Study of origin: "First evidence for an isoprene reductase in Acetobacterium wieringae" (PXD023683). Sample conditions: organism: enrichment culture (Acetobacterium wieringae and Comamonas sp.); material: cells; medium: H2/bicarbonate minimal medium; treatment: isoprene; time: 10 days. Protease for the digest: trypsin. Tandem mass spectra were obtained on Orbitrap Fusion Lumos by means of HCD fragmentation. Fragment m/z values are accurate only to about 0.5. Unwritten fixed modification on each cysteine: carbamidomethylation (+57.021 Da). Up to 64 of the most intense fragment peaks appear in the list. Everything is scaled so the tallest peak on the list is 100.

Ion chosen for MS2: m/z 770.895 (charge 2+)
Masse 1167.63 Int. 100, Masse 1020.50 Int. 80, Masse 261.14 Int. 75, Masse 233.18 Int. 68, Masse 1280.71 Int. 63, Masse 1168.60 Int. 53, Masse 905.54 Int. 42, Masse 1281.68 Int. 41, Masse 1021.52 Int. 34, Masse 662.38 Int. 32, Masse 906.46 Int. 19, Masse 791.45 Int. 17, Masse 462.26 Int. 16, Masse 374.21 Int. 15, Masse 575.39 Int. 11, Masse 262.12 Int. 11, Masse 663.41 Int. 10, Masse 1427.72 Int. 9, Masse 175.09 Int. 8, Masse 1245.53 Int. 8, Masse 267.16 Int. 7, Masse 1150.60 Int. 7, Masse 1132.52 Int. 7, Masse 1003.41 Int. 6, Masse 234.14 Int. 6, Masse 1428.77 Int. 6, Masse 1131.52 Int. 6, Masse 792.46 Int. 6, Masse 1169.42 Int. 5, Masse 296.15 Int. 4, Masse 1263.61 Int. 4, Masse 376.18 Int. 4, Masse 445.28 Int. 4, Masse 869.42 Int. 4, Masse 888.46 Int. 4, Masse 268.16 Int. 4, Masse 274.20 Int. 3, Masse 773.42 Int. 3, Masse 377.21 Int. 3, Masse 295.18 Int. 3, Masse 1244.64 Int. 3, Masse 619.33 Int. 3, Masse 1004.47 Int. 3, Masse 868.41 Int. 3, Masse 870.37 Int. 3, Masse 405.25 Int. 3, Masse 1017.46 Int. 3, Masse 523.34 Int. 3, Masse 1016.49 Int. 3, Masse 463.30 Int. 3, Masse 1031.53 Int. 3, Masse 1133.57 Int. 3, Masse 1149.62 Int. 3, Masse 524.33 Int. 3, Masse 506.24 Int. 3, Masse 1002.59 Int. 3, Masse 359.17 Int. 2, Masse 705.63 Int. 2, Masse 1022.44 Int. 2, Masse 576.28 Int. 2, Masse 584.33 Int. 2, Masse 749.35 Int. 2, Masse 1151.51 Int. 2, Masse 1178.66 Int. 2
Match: IFLFDNESLGMVR
Confidence in the match: 0.99
PTMs: none; Molecular formula: C70H109N17O20S; Cleavages seen: 12 of 12; Neutral mass: 1539.775 Da; Order taken from the database: none
Ions assigned:
* 175.09 = y1
* 233.18 = a2
* 261.14 = b2
* 274.20 = y2
* 374.21 = b3
* 405.25 = y3
* 445.28 = y4-NH3
* 462.26 = y4
* 463.30 = y4 M+1
* 575.39 = y5
* 576.28 = y5 M+1
* 584.33 = y10^2
* 619.33 = b5-NH3
* 662.38 = y6
* 663.41 = y6 M+1
* 773.42 = y7-H2O
* 791.45 = y7
* 792.46 = y7 M+1
* 888.46 = y8-NH3
* 905.54 = y8
* 906.46 = y8 M+1
* 1002.59 = y9-H2O
* 1003.41 = y9-NH3
* 1004.47 = y9-NH3 M+1
* 1020.50 = y9
* 1021.52 = y9 M+1
* 1149.62 = y10-H2O
* 1150.60 = y10-NH3
* 1151.51 = y10-NH3 M+1
* 1167.63 = y10
* 1168.60 = y10 M+1
* 1263.61 = y11-NH3
* 1280.71 = y11
* 1281.68 = y11 M+1
* 1427.72 = y12
* 1428.77 = y12 M+1